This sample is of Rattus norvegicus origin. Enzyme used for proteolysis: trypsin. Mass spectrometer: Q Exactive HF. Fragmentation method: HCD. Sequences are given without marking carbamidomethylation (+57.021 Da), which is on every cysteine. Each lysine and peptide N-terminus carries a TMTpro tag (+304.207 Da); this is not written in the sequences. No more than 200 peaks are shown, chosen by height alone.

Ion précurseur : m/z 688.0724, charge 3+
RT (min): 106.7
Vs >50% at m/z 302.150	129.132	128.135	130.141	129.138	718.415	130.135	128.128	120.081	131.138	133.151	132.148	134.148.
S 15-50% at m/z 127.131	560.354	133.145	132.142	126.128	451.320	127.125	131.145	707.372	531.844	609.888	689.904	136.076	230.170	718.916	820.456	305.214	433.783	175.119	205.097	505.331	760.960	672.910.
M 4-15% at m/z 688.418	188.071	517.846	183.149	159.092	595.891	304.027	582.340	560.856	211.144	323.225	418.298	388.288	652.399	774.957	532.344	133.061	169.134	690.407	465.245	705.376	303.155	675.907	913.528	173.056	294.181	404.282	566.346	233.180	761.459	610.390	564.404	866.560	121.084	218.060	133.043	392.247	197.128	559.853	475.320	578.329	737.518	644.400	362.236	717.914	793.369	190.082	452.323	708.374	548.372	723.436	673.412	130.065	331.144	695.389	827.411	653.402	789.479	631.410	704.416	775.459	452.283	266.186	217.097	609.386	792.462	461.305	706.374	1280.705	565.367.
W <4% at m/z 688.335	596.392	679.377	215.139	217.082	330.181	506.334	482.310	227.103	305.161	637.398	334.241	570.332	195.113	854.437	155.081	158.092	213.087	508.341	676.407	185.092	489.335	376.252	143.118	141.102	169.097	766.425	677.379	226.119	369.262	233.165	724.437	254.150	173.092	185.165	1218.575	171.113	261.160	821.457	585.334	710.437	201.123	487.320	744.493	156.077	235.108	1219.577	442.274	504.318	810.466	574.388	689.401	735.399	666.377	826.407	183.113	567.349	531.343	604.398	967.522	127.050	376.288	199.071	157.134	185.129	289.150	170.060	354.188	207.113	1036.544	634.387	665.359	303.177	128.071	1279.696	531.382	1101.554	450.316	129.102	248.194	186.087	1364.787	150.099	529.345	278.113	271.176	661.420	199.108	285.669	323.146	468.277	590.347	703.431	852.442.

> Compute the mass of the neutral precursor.
It is 2061.195 Da, since (m/z − 1.00728) × 3 gives that value.

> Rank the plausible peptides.
1) KEPVGVCGIVIPW [99%]

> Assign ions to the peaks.
| m/z | ion |
|---|---|
| 205.097 | y1 +W |
| 302.150 | y2 +P |
| 737.518 | b1 +K |
| 369.262 | b1++ |
| 866.560 | b2 +E |
| 433.783 | b2++ |
| 482.310 | b3++ +P |
| 531.844 | b4++ +V |
| 560.354 | b5++ +G |
| 609.888 | b6++ +V |
| 689.904 | b7++ +C |
| 718.415 | b8++ +G |
| 774.957 | b9++ +I |
| 254.150 | internal PVG |
| 331.144 | internal CGI |
| 133.043 | immonium C(cam) |
| 159.092 | immonium W |
| 305.214 | cleaved tag |
| 126.128 | tag reporter |
| 127.125 | tag reporter |
| 127.131 | tag reporter |
| 128.128 | tag reporter |
| 128.135 | tag reporter |
| 129.132 | tag reporter |
| 129.138 | tag reporter |
| 130.135 | tag reporter |
| 130.141 | tag reporter |
| 131.138 | tag reporter |
| 131.145 | tag reporter |
| 132.142 | tag reporter |
| 132.148 | tag reporter |
| 133.145 | tag reporter |
| 133.151 | tag reporter |
| 134.148 | tag reporter |
| 303.155 | y2 isotope |
| 532.344 | b4++ isotope |
| 560.856 | b5++ isotope |
| 610.390 | b6++ isotope |
| 690.407 | b7++ isotope |
| 718.916 | b8++ isotope |
| 775.459 | b9++ isotope |

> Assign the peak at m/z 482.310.
The ion b3++ accounts for m/z 482.310: the first 3 residues (KEP), charge 2+.